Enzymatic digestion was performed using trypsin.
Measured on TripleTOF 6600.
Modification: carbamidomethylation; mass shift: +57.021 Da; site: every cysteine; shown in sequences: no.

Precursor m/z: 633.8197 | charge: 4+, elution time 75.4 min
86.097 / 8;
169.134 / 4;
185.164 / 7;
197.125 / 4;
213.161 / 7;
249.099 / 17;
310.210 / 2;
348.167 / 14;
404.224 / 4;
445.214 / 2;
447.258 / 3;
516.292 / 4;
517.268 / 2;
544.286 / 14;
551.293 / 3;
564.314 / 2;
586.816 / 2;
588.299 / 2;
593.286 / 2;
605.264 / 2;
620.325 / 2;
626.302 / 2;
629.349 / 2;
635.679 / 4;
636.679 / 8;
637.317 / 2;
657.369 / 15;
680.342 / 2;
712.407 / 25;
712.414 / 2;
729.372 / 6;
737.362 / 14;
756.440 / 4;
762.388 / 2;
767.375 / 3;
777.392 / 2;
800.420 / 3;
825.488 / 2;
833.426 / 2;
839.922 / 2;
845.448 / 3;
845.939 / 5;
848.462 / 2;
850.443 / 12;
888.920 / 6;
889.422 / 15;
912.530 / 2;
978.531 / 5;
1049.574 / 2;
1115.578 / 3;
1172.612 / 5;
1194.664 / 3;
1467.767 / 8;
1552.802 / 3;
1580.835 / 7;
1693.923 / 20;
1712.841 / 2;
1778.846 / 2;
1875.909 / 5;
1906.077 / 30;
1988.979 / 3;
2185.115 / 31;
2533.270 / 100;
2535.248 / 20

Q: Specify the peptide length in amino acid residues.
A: 23 residues in total.

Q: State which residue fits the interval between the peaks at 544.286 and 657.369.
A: For a gap of 113.083, the match is leucine or isoleucine (L/I), with residue mass 113.084.

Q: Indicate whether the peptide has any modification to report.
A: Yes, record cyclisation to pyroglutamate on the N-terminus and oxidation on M11.

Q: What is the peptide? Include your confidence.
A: [-17.0265]-QHVPVLVNEDM[+15.9949]VGHKLGEFAGTR, probability 99%

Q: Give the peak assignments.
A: 404.224 -> y4 | 551.293 -> y5 | 680.342 -> y6 | 737.362 -> y7 | 850.443 -> y8 | 978.531 -> y9 | 1115.578 -> y10 | 1172.612 -> y11 | 586.816 -> y11++ | 767.375 -> y14++ | 888.920 -> y16++ | 1875.909 -> y17 | 1988.979 -> y18 | 2185.115 -> y20 | 249.099 -> b2 | 348.167 -> b3 | 445.214 -> b4 | 544.286 -> b5 | 657.369 -> b6 | 756.440 -> b7 | 833.426 -> y8-NH3 | 1712.841 -> y16-CH4SO | 516.292 -> a5 | 310.210 -> int. PVL | 86.097 -> Imm-L/I

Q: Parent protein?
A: Small ribosomal subunit protein uS19 (rpsS, Q3K5Z2), residues 56 to 78.